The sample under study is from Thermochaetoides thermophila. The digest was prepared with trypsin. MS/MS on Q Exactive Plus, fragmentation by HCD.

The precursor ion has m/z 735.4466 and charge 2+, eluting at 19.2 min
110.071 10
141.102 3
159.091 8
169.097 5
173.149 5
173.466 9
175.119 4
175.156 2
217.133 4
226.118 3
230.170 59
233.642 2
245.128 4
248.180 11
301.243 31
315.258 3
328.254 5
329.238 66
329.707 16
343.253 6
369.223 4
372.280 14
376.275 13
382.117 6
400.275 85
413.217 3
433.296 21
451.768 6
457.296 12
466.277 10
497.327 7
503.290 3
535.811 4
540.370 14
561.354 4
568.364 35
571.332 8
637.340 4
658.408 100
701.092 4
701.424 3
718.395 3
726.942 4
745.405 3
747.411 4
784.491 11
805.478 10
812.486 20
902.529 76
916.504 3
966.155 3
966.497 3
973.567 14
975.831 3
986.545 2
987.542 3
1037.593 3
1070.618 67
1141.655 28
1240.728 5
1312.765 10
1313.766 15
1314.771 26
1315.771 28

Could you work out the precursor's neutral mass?
(m/z − 1.00728) × 2 = 1468.879 Da.

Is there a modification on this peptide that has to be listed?
Yes, the peptide is modified: a TMT 6/10/11-plex tag on the N-terminus and a TMT 6/10/11-plex tag on K10.

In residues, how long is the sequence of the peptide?
Length: 10 residues.

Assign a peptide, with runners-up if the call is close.
(tmt)-VAPAPFPQGK(tmt), probability 0.99

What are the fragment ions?
y1 (376.28), y2 (433.30), y3 (561.35), y4 (658.41), y5 (805.48), y6 (902.53), y6 2+ (451.77), y7 (973.57), y8 (1070.62), y8 2+ (535.81), y9 (1141.66), y9 2+ (571.33), b1 (329.24), b2 (400.28), b3 (497.33), b4 (568.36), b6 (812.49), b8 (1037.59), a1 (301.24), a2 (372.28), a4 (540.37), a6 (784.49), AP-CO internal (141.10), AP internal (169.10), PF-CO internal (217.13), PQ internal (226.12), PF internal (245.13), PAPF internal (413.22), intact tag (230.17)

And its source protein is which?
60S ribosomal protein L8 (CTHT_0042550, G0SAJ9, Chaetomium thermophilum), residues 9 to 18.

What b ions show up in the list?
b1, b2, b3, b4, b6 and b8.

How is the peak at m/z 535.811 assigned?
It is y8 2+ at m/z 535.811: the last 8 residues (PAPFPQGK), charge 2+.

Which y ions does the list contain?
y1, y2, y3, y4, y5, y6, y7, y8 and y9.